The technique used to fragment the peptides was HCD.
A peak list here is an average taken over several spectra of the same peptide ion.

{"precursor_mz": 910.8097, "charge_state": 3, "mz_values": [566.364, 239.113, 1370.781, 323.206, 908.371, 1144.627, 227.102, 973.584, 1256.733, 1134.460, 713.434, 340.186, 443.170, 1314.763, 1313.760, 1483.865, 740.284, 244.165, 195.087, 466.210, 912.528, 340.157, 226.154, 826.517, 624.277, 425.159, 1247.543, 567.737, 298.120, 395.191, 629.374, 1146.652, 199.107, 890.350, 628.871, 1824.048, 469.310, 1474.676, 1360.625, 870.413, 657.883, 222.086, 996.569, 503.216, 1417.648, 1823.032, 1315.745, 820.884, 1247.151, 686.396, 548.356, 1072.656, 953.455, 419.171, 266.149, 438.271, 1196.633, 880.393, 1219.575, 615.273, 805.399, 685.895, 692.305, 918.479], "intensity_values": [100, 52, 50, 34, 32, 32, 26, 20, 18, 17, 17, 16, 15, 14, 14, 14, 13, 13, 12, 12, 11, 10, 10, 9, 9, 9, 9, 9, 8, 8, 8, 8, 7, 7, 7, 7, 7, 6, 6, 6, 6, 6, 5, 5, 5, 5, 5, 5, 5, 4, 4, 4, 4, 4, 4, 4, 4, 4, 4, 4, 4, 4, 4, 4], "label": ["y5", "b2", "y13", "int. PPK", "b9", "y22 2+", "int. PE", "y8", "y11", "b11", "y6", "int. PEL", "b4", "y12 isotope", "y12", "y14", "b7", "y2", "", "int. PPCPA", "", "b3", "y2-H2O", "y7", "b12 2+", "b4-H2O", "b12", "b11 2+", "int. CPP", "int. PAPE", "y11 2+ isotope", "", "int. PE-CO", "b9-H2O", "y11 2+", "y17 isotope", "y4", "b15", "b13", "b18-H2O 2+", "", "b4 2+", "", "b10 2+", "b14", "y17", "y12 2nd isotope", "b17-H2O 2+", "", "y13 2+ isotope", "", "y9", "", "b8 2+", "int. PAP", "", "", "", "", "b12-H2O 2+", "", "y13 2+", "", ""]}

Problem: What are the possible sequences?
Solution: THTCPPCPAPELLGGPSVFLFPPKPK
Estimated probability: 99%
Competing matches: none

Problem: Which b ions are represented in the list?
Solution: b2, b3, b4, b7, b8, b9, b10, b11, b12, b13, b14 and b15.

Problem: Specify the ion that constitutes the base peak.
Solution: Assignment for m/z 566.364: y5, i.e. the last 5 residues (PPKPK), charge 1+.

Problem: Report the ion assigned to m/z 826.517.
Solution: The m/z 826.517 peak is y7, meaning the last 7 residues (LFPPKPK), charge 1+.